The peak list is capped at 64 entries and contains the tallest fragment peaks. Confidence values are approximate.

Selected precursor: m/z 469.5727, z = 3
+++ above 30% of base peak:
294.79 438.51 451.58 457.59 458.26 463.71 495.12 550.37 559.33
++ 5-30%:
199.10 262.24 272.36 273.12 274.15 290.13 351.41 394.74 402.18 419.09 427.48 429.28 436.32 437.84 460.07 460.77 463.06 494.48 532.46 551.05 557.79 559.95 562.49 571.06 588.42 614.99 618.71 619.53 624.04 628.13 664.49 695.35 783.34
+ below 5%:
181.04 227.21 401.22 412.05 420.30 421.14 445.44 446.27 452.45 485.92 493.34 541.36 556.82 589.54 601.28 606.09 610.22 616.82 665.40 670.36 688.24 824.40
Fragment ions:
451.58: y4+
588.42: y5+
294.79: y5++
351.41: y6++
394.74: y7++
438.51: y8++
495.12: y9++
559.33: y10++
624.04: y11++
290.13: b2+
419.09: b3+
628.13: b11++
614.99: y11-H2O++
601.28: b5-H2O+
562.49: b10-H2O++
262.24: a2+
463.71: parent-H2O+++
452.45: y4+ M+1
589.54: y5+ M+1
Candidate peptides:
#1 C(cam)EELSSLHGQLK(+6) (very strong, 99%)
Calculated monoisotopic mass: 1405.6967 Da
Precursor error: -0.3 ppm
Backbone bonds with an ion: 9 of 11
Precursor neutral mass: 1405.696 Da

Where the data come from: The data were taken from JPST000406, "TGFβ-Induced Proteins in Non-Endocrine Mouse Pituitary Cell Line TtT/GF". The material is from Mus musculus. The sample: strain: TtT/GF; material: cultured cells; silac mix: vehicle (light) and SB431542 TGFβ receptor I inhibitor (heavy); fraction: fraction 9. Peptides were produced with trypsin as the protease. Instrument: LTQ Orbitrap. Fragment masses are of low resolution, good to about 0.5 m/z.